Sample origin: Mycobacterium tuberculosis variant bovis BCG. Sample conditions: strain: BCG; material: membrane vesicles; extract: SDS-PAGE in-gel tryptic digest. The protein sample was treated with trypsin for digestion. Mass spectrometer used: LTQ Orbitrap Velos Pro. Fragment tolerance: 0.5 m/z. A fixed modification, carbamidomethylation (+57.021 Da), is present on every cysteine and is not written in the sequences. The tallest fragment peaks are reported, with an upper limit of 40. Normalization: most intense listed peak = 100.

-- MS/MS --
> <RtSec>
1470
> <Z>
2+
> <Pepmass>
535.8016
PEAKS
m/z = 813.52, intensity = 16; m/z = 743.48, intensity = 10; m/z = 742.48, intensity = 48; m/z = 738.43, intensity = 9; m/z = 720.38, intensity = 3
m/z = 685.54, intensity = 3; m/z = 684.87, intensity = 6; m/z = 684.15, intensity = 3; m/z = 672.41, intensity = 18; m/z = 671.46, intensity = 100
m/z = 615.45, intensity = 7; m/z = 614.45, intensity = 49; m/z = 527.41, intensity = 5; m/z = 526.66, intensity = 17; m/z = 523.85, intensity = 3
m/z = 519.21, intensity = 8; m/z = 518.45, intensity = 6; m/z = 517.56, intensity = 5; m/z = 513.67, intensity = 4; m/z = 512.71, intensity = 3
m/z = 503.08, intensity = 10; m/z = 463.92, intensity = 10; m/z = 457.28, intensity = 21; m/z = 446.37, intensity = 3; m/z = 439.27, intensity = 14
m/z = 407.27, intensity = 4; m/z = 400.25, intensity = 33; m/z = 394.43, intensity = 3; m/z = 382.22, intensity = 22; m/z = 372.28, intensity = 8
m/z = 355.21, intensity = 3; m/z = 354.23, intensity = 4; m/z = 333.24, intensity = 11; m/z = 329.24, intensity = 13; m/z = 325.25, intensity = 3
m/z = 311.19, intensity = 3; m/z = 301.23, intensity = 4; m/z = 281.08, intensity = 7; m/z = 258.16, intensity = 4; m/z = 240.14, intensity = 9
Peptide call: GSLAAGPALSAR
Certainty: 99%
Mods: none
Elemental formula: C45H79N15O15
Bond coverage: 7 of 11
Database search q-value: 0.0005
Protein match: Protein Rv3035 (Rv3035, I6XFZ8)
Taxon: Mycobacterium tuberculosis
Peak identities: 333.24 [y3+ +SAR], 446.37 [y4+ +L], 614.45 [y6+ +PA], 671.46 [y7+ +G], 742.48 [y8+ +A], 813.52 [y9+ +A], 407.27 [y9++], 463.92 [y10++ +L], 258.16 [b3+ +GSL], 329.24 [b4+ +A], 400.25 [b5+ +A], 457.28 [b6+ +G], 738.43 [b9+ +PAL], 240.14 [b3-H2O+], 311.19 [b4-H2O+], 382.22 [b5-H2O+], 439.27 [b6-H2O+], 720.38 [b9-H2O+], 301.23 [a4+], 372.28 [a5+], 526.66 [precursor-H2O++], 615.45 [y6+ isotope], 672.41 [y7+ isotope], 743.48 [y8+ isotope]